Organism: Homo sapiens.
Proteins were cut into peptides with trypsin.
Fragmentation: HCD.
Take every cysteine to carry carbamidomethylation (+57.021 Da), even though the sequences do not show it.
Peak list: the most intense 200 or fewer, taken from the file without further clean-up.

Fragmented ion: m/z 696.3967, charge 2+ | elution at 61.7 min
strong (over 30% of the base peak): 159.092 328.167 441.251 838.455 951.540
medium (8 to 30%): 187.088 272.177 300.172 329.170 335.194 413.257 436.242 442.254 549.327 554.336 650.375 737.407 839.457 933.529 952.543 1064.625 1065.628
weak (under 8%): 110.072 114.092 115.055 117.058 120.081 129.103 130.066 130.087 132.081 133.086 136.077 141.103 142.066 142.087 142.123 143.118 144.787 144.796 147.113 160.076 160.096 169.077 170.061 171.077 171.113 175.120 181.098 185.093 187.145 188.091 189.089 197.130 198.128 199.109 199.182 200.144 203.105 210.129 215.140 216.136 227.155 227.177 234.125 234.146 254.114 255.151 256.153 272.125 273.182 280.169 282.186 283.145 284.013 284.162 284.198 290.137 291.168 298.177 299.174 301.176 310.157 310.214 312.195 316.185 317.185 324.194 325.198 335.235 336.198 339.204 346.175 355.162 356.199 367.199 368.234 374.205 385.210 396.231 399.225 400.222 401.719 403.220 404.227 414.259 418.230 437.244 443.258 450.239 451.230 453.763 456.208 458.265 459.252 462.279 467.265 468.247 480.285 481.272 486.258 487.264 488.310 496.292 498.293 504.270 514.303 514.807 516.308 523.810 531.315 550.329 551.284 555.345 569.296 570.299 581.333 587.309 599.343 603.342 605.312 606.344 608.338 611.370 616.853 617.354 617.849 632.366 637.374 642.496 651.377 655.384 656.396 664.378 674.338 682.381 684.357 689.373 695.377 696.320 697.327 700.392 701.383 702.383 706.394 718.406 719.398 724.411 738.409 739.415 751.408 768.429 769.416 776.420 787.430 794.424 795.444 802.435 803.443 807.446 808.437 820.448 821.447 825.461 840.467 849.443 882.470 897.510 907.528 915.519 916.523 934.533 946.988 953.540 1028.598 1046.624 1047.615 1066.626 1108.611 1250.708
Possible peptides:
  [+42.0106]-VWILTSTLTTSK | 99%
Modifications: acetylation on the N-terminus
Calculated mass: 1390.7708 Da
Precursor error: +5.8 ppm
Bonds covered: 11 of 11
Protein: C-Jun-amino-terminal kinase-interacting protein 3 (MAPK8IP3, Q9UPT6)
Position in protein: 773-784
Stretches of unproven order: none
Peak annotations: 147.113 (y1); 234.146 (y2); 335.194 (y3); 436.242 (y4); 549.327 (y5); 650.375 (y6); 737.407 (y7); 838.455 (y8); 951.540 (y9); 1064.625 (y10); 1250.708 (y11); 142.087 (b1); 328.167 (b2); 441.251 (b3); 554.336 (b4); 655.384 (b5); 129.103 (y1-H2O); 130.087 (y1-NH3); 216.136 (y2-H2O); 317.185 (y3-H2O); 418.230 (y4-H2O); 531.315 (y5-H2O); 632.366 (y6-H2O); 719.398 (y7-H2O); 820.448 (y8-H2O); 933.529 (y9-H2O); 467.265 (y9-H2O 2+); 1046.624 (y10-H2O); 523.810 (y10-H2O 2+); 616.853 (y11-H2O 2+); 310.157 (b2-H2O); 637.374 (b5-H2O); 724.411 (b6-H2O); 825.461 (b7-H2O); 114.092 (a1); 300.172 (a2); 413.257 (a3); 171.077 (internal TS-H2O); 185.093 (internal TT-H2O); 187.145 (internal LT-CO); 189.089 (internal TS); 197.130 (internal LT-H2O); 199.182 (internal IL-CO); 203.105 (internal TT); 215.140 (internal LT); 227.177 (internal IL); 272.125 (internal TST-H2O); 290.137 (internal TST); 403.220 (internal LTST); 514.303 (internal WILT); 159.092 (W immonium); 160.096 (W immonium isotope); 301.176 (a2 isotope); 329.170 (b2 isotope); 336.198 (y3 isotope); 404.227 (internal LTST isotope); 414.259 (a3 isotope); 437.244 (y4 isotope); 442.254 (b3 isotope); 443.258 (b3 2nd isotope); 550.329 (y5 isotope); 555.345 (b4 isotope); 651.377 (y6 isotope); 738.409 (y7 isotope); 739.415 (y7 2nd isotope); 821.447 (y8-H2O isotope); 839.457 (y8 isotope); 840.467 (y8 2nd isotope); 934.533 (y9-H2O isotope); 952.543 (y9 isotope); 953.540 (y9 2nd isotope); 1065.628 (y10 isotope); 1066.626 (y10 2nd isotope)